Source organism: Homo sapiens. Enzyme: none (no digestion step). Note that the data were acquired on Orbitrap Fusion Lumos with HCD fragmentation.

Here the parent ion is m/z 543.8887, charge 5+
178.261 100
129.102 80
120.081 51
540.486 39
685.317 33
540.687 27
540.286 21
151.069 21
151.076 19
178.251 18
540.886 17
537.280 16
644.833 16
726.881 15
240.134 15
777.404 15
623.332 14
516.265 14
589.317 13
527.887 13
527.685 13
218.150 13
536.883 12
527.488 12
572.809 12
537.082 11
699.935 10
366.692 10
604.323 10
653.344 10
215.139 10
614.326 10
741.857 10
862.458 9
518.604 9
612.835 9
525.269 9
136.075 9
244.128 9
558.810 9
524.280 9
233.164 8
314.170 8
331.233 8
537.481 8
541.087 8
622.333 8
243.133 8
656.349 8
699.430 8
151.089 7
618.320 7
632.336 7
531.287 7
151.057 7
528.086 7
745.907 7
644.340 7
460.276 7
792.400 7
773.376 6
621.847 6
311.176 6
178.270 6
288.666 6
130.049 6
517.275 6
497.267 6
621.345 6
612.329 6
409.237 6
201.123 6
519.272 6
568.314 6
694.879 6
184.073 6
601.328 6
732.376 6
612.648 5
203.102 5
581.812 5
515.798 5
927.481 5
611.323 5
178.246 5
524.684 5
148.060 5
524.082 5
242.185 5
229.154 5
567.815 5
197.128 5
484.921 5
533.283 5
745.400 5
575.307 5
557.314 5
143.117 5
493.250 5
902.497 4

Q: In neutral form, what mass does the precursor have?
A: 2714.407 Da; that is (m/z − 1.00728) times 5.

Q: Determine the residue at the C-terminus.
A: Alanine (A).

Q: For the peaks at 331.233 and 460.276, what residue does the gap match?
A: Observed 129.043, residue mass 129.043, matched to glutamate (E).

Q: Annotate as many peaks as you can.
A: {"218.150": "y2 +KA", "331.233": "y3 +L", "460.276": "y4 +E", "589.317": "y5 +E", "902.497": "y8 +KNA", "515.798": "y9^2 +K", "653.344": "y11^2 +QM(ox)", "726.881": "y12^2 +F", "484.921": "y12^3", "777.404": "y13^2 +T", "518.604": "y13^3", "862.458": "y15^2 +GL", "575.307": "y15^3", "618.320": "y16^3 +E", "622.333": "b5", "525.269": "b9^2", "581.812": "b10^2 +L", "632.336": "b11^2 +T", "201.123": "y2-NH3", "621.345": "y11-CH4SO^2", "644.340": "y11-H2O^2", "644.833": "y11-NH3^2", "694.879": "y12-CH4SO^2", "745.400": "y13-CH4SO^2", "240.134": "b2-H2O", "604.323": "b5-H2O", "732.376": "b6-H2O", "366.692": "b6-H2O^2", "516.265": "b9-H2O^2", "572.809": "b10-H2O^2", "623.332": "b11-H2O^2", "540.286": "precursor-H2O^5", "540.486": "precursor-NH3^5", "493.250": "internal LNHQ", "120.081": "F immonium", "540.687": "precursor-NH3^5 13C", "540.886": "precursor-NH3^5 13C2", "541.087": "precursor-NH3^5 13C3", "621.847": "y11-CH4SO^2 13C", "745.907": "y13-CH4SO^2 13C"}

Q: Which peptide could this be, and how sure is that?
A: EKLNHQLEGLTFQM(ox)KKNAEELKA - very strong

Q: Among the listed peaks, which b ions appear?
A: b5, b9, b10 and b11.

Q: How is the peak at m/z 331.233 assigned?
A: Peak at m/z 331.233, assigned y3: the last 3 residues (LKA), charge 1+.

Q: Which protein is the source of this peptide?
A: Apolipoprotein A-IV (APOA4, P06727), residues 232 to 254.